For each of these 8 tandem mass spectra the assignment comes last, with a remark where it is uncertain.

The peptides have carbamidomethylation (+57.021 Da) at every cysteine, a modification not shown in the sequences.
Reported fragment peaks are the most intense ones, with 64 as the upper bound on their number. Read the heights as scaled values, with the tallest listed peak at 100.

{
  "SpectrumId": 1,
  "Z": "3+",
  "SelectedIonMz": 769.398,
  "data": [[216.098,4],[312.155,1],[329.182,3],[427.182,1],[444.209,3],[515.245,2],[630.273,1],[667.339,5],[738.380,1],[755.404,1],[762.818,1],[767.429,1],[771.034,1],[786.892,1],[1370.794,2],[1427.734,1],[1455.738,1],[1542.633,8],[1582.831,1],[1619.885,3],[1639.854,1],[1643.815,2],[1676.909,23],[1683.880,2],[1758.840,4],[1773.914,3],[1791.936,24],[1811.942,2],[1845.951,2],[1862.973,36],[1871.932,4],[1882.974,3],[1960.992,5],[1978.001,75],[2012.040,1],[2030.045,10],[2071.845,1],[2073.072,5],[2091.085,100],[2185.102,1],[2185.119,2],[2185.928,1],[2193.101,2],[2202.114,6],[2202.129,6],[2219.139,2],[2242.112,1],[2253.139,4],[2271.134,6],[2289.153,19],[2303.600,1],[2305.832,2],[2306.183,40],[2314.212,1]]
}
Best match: LYFAQTLHIGSSHLAPPNPDK, 90%
PTMs: none
Order not fixed by the main ion series: L7-H13, P16-K21
Peaks accounted for: 2306.183 is p; 2030.045 is y19; 667.339 is y6; 1882.974 is y18; 1683.880 is y16; 1811.942 is y17; 2193.101 is y20; 738.380 is y7; 1455.738 is b13; 1639.854 is b15; 1427.734 is a13; 2012.040 is y19-H2O; 1582.831 is y15

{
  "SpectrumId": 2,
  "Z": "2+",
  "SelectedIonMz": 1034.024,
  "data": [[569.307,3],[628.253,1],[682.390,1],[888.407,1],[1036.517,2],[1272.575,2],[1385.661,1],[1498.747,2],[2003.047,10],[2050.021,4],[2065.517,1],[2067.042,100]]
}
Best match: SQM[Oxidation]QHFLQQQIIFFQK, 90%
PTMs: oxidation on M3
Order not fixed by the main ion series: S1-H5, F6-L7, F13-K16
Peaks accounted for: 2067.042 is p; 569.307 is y4; 1272.575 is b10; 1498.747 is b12; 888.407 is b7; 1385.661 is b11; 682.390 is y5; 628.253 is b5

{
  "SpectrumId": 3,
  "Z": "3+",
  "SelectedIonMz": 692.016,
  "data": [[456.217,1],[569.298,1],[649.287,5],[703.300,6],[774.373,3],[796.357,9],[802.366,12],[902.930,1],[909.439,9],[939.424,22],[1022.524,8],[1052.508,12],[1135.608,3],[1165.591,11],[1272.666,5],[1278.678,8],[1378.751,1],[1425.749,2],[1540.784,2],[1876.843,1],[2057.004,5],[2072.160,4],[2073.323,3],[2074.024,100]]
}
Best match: RTDGGSEVHILLFNSTGDR, 90%
PTMs: none
Order not fixed by the main ion series: R1-E7, N14-R19
Peaks accounted for: 2074.024 is p; 939.424 is b9; 802.366 is b8; 1052.508 is b10; 1165.591 is b11; 796.357 is y7; 909.439 is y8; 1022.524 is y9; 1278.678 is b12; 703.300 is b7; 649.287 is y6; 1272.666 is y11; 1135.608 is y10; 774.373 is a8; 1425.749 is b13

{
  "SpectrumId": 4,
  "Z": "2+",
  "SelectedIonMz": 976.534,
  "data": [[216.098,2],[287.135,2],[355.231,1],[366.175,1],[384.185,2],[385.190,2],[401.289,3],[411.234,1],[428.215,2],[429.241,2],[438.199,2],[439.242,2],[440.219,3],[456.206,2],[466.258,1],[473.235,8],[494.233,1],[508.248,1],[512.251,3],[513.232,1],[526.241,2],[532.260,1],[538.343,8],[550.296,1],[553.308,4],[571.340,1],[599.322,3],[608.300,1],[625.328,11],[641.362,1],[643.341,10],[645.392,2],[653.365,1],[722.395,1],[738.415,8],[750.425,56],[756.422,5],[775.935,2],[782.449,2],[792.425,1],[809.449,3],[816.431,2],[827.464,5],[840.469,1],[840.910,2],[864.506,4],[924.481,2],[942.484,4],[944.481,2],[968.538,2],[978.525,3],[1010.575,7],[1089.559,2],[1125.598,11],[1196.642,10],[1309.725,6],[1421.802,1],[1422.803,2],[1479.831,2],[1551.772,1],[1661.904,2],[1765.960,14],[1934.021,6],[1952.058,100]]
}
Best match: [Acetyl]-M[Oxidation]ALGVLIAVCLLFKAM[Oxidation]K, 85%
PTMs: acetylation on the N-terminus, oxidation on M1 and oxidation on M16
Order not fixed by the main ion series: M1-V5, V9-K17
Peaks accounted for: 1952.058 is p; 1125.598 is y9; 625.328 is b6-H2O; 1196.642 is y10; 643.341 is b6; 738.415 is b7-H2O; 1309.725 is y11; 756.422 is b7; 827.464 is b8; 809.449 is b8-H2O; 512.251 is b5-H2O; 1422.803 is y12; 466.258 is b5-CH4SO

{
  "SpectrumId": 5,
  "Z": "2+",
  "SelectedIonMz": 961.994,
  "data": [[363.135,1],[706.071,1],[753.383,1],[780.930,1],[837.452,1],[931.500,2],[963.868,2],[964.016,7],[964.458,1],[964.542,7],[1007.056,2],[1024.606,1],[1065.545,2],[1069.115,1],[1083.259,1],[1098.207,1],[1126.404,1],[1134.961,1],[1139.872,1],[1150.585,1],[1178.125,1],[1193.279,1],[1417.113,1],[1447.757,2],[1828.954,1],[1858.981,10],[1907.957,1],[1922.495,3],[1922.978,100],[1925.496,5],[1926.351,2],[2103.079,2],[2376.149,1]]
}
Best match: SM[Oxidation]QLPVTHLFSFGLSSR, 90%
PTMs: oxidation on M2
Order not fixed by the main ion series: S1-Q3, P5-T7, H8-F10, S11-R17
Peaks accounted for: 1447.757 is y13; 780.930 is y14++; 363.135 is b3; 1150.585 is y10; 753.383 is y7

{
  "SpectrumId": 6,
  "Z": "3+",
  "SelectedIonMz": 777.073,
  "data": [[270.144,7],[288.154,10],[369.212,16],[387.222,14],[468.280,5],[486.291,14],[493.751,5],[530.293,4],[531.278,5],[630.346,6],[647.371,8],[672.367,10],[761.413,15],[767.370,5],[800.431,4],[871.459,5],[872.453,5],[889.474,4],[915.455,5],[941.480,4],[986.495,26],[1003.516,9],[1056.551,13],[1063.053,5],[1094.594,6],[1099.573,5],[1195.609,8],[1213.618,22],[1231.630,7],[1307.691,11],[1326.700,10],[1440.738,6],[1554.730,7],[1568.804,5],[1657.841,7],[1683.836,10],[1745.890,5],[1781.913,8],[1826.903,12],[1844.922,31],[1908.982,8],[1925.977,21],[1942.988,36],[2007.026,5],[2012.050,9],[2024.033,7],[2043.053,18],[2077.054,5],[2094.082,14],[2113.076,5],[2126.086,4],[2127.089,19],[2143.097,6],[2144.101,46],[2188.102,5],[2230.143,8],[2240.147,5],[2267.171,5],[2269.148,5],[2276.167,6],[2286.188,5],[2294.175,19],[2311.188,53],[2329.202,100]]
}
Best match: VVTSMKDAVQAPLNVSLNEEGK, 55%
Peaks accounted for: 2329.202 is p; 1942.988 is y18; 1925.977 is y18-NH3; 369.212 is b4-H2O; 387.222 is b4; 1683.836 is y16; 2012.050 is y19-H2O; 2230.143 is y21; 2113.076 is y20-H2O; 1568.804 is y15; 2126.086 is b20

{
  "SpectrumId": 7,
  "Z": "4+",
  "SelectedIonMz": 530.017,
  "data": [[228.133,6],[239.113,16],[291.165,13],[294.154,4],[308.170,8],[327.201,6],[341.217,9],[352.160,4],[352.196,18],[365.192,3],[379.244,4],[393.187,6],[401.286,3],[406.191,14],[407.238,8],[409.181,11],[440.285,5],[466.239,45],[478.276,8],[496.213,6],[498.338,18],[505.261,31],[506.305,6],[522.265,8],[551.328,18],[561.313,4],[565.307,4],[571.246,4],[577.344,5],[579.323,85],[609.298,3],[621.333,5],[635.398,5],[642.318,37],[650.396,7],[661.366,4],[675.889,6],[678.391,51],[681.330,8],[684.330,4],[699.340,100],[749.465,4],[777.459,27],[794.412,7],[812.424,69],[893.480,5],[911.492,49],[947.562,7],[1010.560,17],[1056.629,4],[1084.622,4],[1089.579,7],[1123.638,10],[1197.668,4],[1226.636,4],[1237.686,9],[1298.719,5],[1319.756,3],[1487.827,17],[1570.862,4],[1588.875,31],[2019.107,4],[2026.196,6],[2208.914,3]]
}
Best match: [Acetyl]-M[Oxidation]HHQSVLHSGYFHPLLR, 90%
PTMs: acetylation on the N-terminus and oxidation on M1
Order not fixed by the main ion series: M1-L7, S9-F12, L15-R17
Peaks accounted for: 498.338 is y4; 1089.579 is y9; 635.398 is y5; 1226.636 is y10; 401.286 is y3

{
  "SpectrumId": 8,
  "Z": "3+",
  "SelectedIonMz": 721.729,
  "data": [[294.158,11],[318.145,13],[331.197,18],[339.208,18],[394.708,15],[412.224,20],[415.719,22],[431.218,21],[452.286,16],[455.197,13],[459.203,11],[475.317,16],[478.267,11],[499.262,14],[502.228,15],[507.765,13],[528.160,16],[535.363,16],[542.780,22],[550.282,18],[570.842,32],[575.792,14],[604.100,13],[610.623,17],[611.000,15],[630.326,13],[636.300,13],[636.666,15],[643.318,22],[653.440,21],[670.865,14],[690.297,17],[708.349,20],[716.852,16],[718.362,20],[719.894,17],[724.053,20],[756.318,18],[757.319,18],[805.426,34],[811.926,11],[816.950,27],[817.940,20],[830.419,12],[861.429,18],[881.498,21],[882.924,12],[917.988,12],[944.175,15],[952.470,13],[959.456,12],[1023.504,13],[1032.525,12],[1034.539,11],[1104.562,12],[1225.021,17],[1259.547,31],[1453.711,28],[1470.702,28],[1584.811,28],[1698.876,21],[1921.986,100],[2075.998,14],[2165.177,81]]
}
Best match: LKPQLLQGVYAM[Oxidation]GFNRPSK, 90%
PTMs: oxidation on M12
Order not fixed by the main ion series: L1-K2, P3-L6, Q7-G8, V9-Y10, G13-R16, P17-K19
Peaks accounted for: 1921.986 is y17; 805.426 is y7; 570.842 is b10++; 1470.702 is y13; 643.318 is y11++; 331.197 is y3; 452.286 is internal PQLL; 394.708 is y7-NH3++; 670.865 is b12-H2O++; 952.470 is y8; 1023.504 is y9; 830.419 is b15-NH3++

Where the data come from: The sample derives from Mus musculus. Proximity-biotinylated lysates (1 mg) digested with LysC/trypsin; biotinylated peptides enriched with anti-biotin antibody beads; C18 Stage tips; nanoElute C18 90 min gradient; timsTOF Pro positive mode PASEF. The protease here was trypsin. The data come from timsTOF Pro. These are deconvoluted peaks, so an ion of higher charge, the precursor included, can appear at its 1+ m/z.